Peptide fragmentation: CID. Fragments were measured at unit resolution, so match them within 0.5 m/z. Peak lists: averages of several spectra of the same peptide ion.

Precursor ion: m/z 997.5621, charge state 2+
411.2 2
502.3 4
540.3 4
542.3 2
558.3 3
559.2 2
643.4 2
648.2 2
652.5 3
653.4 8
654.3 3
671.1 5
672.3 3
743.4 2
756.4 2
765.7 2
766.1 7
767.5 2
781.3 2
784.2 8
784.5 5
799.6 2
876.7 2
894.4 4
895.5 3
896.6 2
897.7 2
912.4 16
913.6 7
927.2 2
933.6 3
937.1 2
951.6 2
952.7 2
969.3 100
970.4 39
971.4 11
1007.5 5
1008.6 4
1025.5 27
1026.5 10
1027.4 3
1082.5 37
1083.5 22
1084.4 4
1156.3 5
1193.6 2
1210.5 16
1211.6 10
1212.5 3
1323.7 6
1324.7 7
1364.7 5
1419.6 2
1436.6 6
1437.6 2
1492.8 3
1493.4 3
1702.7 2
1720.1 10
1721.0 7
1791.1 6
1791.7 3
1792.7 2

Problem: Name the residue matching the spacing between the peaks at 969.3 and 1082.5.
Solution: The match is leucine or isoleucine (L/I): gap 113.2, residue mass 113.1.

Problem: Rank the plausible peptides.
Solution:
- EISEVLLQLPELQNIAGK: high

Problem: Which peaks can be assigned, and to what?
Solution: {"502.3": "y5", "540.3": "b5-H2O", "558.3": "b5", "653.4": "b6-H2O or y12-H2O 2+", "671.1": "b6", "743.4": "y7", "784.2": "b7", "876.7": "y16 2+", "894.4": "b8-H2O", "912.4": "b8", "913.6": "b8 iso1", "969.3": "y9", "970.4": "y9 iso1", "1007.5": "b9-H2O", "1025.5": "b9", "1026.5": "b9 iso1", "1082.5": "y10", "1083.5": "y10 iso1", "1193.6": "y11-NH3", "1210.5": "y11", "1211.6": "y11 iso1", "1323.7": "y12", "1364.7": "b12", "1419.6": "y13-NH3", "1436.6": "y13", "1437.6": "y13 iso1", "1492.8": "b13", "1702.7": "b15-NH3", "1720.1": "b15", "1721.0": "b15 iso1", "1791.1": "b16"}

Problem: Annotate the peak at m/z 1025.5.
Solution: The ion at m/z 1025.5 is b9, corresponding to the first 9 residues (EISEVLLQL), charge 1+.

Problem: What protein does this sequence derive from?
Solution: Uroporphyrinogen-III synthase (hemD, P09126), residues 110 to 127.

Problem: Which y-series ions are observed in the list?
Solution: y5, y7, y9, y10, y11, y12, y13 and y16.